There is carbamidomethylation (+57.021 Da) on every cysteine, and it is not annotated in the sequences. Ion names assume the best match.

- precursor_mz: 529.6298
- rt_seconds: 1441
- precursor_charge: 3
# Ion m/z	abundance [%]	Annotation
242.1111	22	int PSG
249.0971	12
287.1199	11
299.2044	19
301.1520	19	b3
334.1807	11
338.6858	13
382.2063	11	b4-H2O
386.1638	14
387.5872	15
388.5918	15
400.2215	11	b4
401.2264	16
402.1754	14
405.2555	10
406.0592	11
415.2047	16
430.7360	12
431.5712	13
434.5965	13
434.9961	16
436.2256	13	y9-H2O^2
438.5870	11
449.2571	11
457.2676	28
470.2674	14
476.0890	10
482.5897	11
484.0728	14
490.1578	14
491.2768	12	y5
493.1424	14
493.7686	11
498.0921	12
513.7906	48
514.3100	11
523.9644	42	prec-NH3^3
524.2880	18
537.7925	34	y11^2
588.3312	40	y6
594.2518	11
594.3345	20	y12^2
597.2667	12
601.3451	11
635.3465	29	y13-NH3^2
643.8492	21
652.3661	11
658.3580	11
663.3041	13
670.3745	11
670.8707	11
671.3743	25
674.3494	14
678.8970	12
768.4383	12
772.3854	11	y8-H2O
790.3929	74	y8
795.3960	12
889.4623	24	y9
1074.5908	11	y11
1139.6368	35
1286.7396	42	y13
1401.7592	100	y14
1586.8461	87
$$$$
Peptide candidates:
1. GKDVLGKVDSPSGLSK, almost certain, 99%
Modifications: none
Molecular formula: C68H119N19O24
Theoretical neutral mass: 1585.8675 Da
Error: +0.0 ppm
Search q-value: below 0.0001
Source protein: Old yellow enzyme (OYE)-family NADH:flavin oxidoreductase (CCNA_02213, A0A0H3C8H7)
Species: Caulobacter vibrioides
Residues the ladder does not order: G1-K2, G6-K7, D9-S10, S12-K16

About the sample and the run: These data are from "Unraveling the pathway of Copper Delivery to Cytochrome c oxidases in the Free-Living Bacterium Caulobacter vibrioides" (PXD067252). The sample derives from Caulobacter vibrioides NA1000. Recorded for this sample: strain: NA1000; material: whole cells. Digest: trypsin. Measurements were performed with timsTOF Pro as the instrument.